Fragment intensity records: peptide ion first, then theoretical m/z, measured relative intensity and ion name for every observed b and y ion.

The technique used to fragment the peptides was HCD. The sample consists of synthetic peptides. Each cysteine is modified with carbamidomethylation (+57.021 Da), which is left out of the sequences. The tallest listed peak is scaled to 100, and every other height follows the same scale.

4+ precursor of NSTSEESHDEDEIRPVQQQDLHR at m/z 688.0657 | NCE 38
156.593	2	y2++
175.119	86	y1
202.082	44	b2
213.135	3	y3++
270.648	2	y4++
303.130	3	b3
312.178	20	y2
425.262	100	y3
540.289	34	y4
560.797	7	y9++
638.847	12	y10++
668.347	19	y5
672.328	56	y16+++
695.389	61	y11++
701.339	26	y17+++
744.353	13	y18+++
759.910	46	y12++
787.367	11	y19+++
796.406	15	y6
816.378	44	y20+++
817.424	36	y13++
850.060	17	y21+++
879.071	4	y22+++
881.945	55	y14++
924.465	7	y7
939.459	95	y15++
1007.988	36	y16++
1051.504	33	y17++
1116.025	11	y18++
1120.586	22	y9
1180.547	5	y19++
1224.063	5	y20++

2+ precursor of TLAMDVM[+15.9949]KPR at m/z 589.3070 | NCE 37
175.119	38	y1
215.139	100	b2
272.172	28	y2
286.176	31	b3
323.689	4	y5++
381.202	7	y6++
400.267	12	y3
446.723	10	y7++
482.241	12	y8++
547.302	15	y4
646.370	28	y5
761.397	35	y6
892.438	29	y7
963.475	45	y8

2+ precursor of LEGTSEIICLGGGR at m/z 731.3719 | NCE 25
243.134	50	b2
289.162	9	y3
300.155	14	b3
346.183	31	y4
401.203	15	b4
423.237	2	y8++
459.267	17	y5
488.235	10	b5
610.309	16	y12++
617.278	15	b6
619.298	74	y6
674.830	12	y13++
730.362	22	b7
732.382	100	y7
843.446	11	b8
845.466	57	y8
974.509	35	y9
1003.477	3	b9
1061.541	60	y10
1116.561	3	b10
1162.589	15	y11
1219.610	72	y12
1230.604	3	b12
1348.653	5	y13

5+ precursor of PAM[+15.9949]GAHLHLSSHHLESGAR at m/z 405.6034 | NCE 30
169.097	15	b2
175.119	22	y1
195.608	5	y4++
246.156	8	y2
277.803	3	b8+++
291.129	8	b6++
303.178	30	y3
316.133	5	b3
316.672	4	y6++
344.508	7	b10+++
360.844	3	y10+++
385.201	45	y7++
390.210	100	y4
398.539	8	y11+++
416.200	48	b8++
419.205	13	b12+++
444.225	14	y12+++
453.731	24	y8++
464.891	22	b13+++
472.742	6	b9++
481.920	9	y13+++
497.247	24	y9++
516.258	12	b10++
519.252	93	y5
527.606	10	y14+++
540.763	56	y10++
551.285	12	y15+++
559.774	5	b11++
570.292	32	y16+++
581.250	8	b6
597.305	26	y11++
619.304	17	y17+++
628.304	19	b12++
632.336	40	y6
665.834	11	y12++
694.334	17	b7
722.376	7	y13++
769.395	30	y7
993.486	3	y9

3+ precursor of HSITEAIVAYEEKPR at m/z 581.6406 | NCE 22
175.119	9	y1
200.637	2	y3++
225.098	40	b2
265.158	6	y4++
272.172	41	y2
320.158	13	b6++
329.680	7	y5++
338.182	11	b3
376.701	44	b7++
400.267	19	y3
411.211	33	y6++
426.235	68	b8++
446.730	38	y7++
461.753	45	b9++
496.264	45	y8++
529.309	36	y4
552.806	9	y9++
568.273	13	b5
588.325	11	y10++
639.310	61	b6
652.846	7	y11++
658.352	52	y5
672.328	4	b12++
703.370	29	y12++
752.394	100	b7
759.912	78	y13++
803.428	96	y14++
821.415	83	y6
851.462	30	b8
892.452	76	y7
922.499	32	b9
991.521	33	y8
1214.605	4	b11

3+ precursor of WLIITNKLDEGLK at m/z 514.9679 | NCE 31
147.113	19	y1
260.197	3	y2
300.171	36	b2
317.218	12	y3
337.690	1	y6++
401.737	3	y7++
413.255	5	b3
446.261	24	y4
458.759	9	y8++
509.282	100	y9++
526.339	1	b4
549.321	1	b9++
561.288	21	y5
565.824	63	y10++
622.366	95	y11++
642.353	1	b11++
674.372	33	y6
678.909	58	y12++
698.895	1	b12++
802.467	10	y7
916.510	14	y8
1017.557	36	y9
1097.635	2	b9
1130.642	12	y10
1243.726	1	y11

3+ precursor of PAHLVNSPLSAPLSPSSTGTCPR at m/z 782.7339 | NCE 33
169.097	22	b2
175.119	10	y1
272.172	5	y2
306.156	8	b3
360.195	4	b7++
408.722	14	b8++
419.240	9	b4
432.202	3	y3
465.264	7	b9++
481.722	26	y9++
508.780	6	b10++
518.309	14	b5
525.238	12	y10++
533.250	6	y4
544.298	4	b11++
590.271	11	y5
592.825	5	b12++
630.306	16	y12++
632.352	8	b6
649.367	4	b13++
691.319	10	y6
719.383	29	b7
778.351	19	y7
865.383	19	y8
929.520	9	b9
962.436	100	y9
1016.552	10	b10
1049.468	44	y10
1087.589	34	b11
1089.552	4	y21++
1162.552	12	y11
1259.605	39	y12
1384.758	4	b14

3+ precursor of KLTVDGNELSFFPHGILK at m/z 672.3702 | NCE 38
147.113	45	y1
187.144	15	y3++
242.186	16	b2
260.197	21	y2
332.711	12	y6++
343.234	7	b3
429.222	6	b8++
430.302	38	y4
442.302	11	b4
557.329	21	b5
567.361	32	y5
614.351	9	b6
664.414	100	y6
728.394	23	b7
787.404	8	y14++
811.482	28	y7
857.436	41	b8
958.551	14	y8
970.520	9	b9
1045.583	34	y9
1057.552	7	b10
1158.667	8	y10
1204.621	6	b11

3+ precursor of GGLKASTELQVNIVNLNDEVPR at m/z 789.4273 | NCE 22
175.119	5	y1
186.124	14	y3++
228.134	12	b3
272.172	98	y2
356.229	5	b4
371.240	15	y3
427.266	3	b5
429.240	13	b9++
478.743	7	y8++
493.269	40	b10++
500.283	7	y4
514.298	5	b6
528.278	14	y9++
542.803	38	b11++
584.820	11	y10++
599.825	67	b12++
615.310	14	y5
641.841	12	y11++
656.367	100	b13++
691.375	12	y12++
705.901	25	b14++
729.353	48	y6
744.389	30	b8
755.405	7	y13++
762.923	8	b15++
819.465	20	b16++
842.437	22	y7
857.473	24	b9
956.480	83	y8
985.531	38	b10
998.521	14	b19++
1048.055	14	b20++
1055.548	82	y9
1084.600	20	b11
1168.632	16	y10
1198.643	12	b12
1282.675	22	y11
1311.727	7	b13
1381.743	6	y12
1410.795	5	b14

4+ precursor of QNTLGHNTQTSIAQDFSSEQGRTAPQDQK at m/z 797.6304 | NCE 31
147.113	14	y1
243.109	14	b2
275.171	63	y2
344.156	5	b3
390.198	15	y3
433.709	9	b8++
497.739	8	b9++
565.264	35	y15+++
591.779	6	b11++
615.310	69	y5
651.321	7	b6
672.829	18	y12++
686.347	9	y6
716.345	28	y13++
789.879	62	y14++
847.392	81	y15++
866.411	11	b8
911.422	45	y16++
922.432	7	b17++
946.940	100	y17++
994.470	8	b9
1000.517	13	y9
1003.482	20	y18++
1046.998	14	y19++
1095.518	5	b10
1097.522	17	y20++
1128.576	11	y10
1182.550	8	b11
1251.584	5	b23++
1257.618	5	y11
1269.097	6	y23++
1344.650	14	y12
1431.682	9	y13
1578.751	7	y14